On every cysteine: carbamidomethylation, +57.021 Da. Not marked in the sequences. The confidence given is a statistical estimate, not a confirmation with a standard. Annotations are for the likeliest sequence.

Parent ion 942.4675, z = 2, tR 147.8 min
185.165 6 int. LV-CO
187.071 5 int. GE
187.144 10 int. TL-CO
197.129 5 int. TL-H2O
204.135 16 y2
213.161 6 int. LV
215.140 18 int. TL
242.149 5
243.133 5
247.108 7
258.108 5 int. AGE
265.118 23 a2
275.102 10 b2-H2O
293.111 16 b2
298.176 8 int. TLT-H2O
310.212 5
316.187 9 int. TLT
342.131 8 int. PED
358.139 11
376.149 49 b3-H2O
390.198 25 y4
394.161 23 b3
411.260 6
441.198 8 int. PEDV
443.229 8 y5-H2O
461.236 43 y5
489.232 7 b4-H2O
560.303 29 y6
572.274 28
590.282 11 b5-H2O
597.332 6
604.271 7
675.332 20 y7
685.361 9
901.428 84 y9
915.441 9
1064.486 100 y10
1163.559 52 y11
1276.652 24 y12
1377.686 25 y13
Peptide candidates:
- EYTLTLVYPEDVAGEGK, probability 0.99
Formula: C85H130N18O30
Theoretical neutral mass: 1882.9200 Da
Error: +0.2 ppm
Intensity explained: 87%
Cleavages seen: 12 of 16
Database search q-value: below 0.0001
Protein's organism: Pseudomonas aeruginosa
Precursor neutral mass: 1882.920 Da

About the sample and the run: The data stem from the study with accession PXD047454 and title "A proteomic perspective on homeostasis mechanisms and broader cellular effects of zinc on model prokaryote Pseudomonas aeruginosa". Species of origin: Pseudomonas aeruginosa PAO1. The sample: material: cells; medium: M9 minimal medium; time: 16 h (mid-log phase). The proteins underwent trypsin digestion. Measurements were performed with Q Exactive as the instrument.